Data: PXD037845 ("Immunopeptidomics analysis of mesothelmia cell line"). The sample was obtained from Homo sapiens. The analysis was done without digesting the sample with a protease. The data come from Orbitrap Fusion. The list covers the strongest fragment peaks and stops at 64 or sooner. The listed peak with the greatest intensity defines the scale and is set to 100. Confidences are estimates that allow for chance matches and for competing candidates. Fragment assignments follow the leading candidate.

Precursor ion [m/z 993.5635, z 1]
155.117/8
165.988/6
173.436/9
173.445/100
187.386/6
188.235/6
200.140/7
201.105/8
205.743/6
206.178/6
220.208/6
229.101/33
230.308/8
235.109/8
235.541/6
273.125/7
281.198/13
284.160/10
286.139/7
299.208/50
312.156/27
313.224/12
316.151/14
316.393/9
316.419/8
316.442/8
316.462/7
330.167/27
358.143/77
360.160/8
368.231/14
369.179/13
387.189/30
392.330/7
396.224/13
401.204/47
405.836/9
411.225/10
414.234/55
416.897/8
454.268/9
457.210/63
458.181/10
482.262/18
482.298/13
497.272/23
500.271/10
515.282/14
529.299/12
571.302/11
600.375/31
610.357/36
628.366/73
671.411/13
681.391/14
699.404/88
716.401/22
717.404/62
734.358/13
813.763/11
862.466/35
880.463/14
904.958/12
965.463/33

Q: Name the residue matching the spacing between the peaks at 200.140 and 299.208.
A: Difference 99.068, in line with valine (V) (residue mass 99.068).

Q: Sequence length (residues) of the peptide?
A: 9 residues long.

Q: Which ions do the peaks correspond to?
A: 200.140 b2, 286.139 int(AVD), 299.208 b3, 312.156 int(DTL-H2O), 316.151 int(VDT), 330.167 int(DTL), 387.189 int(AVDT), 396.224 b4-H2O, 401.204 int(DTLA), 414.234 b4, 497.272 b5-H2O, 515.282 b5, 600.375 a6, 610.357 b6-H2O, 628.366 b6, 671.411 a7, 681.391 b7-H2O, 699.404 b7, 862.466 b8

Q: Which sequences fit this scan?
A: KAVDTLAYL
ID confidence: 99%

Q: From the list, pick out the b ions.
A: b2, b3, b4, b5, b6, b7 and b8.

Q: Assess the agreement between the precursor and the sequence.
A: Expected m/z 993.5615; deviation +2.0 ppm.